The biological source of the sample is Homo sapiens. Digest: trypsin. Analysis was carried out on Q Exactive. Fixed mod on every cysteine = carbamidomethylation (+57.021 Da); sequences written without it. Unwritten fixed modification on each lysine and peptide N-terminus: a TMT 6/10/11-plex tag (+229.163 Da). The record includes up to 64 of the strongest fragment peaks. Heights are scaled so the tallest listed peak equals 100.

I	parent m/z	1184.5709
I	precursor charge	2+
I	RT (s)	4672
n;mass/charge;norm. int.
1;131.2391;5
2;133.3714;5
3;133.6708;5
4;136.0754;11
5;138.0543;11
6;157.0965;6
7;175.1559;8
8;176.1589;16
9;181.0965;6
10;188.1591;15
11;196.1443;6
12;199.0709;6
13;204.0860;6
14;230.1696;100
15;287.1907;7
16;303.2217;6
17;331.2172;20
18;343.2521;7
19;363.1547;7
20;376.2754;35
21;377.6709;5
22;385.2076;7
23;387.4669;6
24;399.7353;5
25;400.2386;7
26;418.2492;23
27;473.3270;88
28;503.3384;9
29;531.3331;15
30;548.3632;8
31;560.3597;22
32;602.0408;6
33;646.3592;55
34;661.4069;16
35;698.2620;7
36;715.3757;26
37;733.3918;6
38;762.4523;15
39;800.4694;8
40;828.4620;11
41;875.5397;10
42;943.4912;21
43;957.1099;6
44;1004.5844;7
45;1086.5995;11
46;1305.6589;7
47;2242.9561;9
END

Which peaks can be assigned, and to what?
GV internal 157.0965
intact tag 230.1696
a1 303.2217
b1 331.2172
y1 376.2754
b2-H2O 400.2386
b2 418.2492
y2 473.3270
a3 503.3384
b3 531.3331
y3 560.3597
b4 646.3592
y4 661.4069
b5-H3PO4 715.3757
y5 762.4523
b6-H3PO4 828.4620
y6 875.5397
b7-H3PO4 943.4912
y7 1004.5844

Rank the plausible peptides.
{"TSIDS(+79.97)IDS(+79.97)GVELTTSPK": "99%"}

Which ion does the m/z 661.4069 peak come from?
m/z 661.4069, ion y4, the last 4 residues (TSPK), charge 1+.

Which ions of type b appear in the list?
b1, b2, b3 and b4.

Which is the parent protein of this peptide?
Monocarboxylate transporter 7 (SLC16A6, O15403), residues 233 to 249.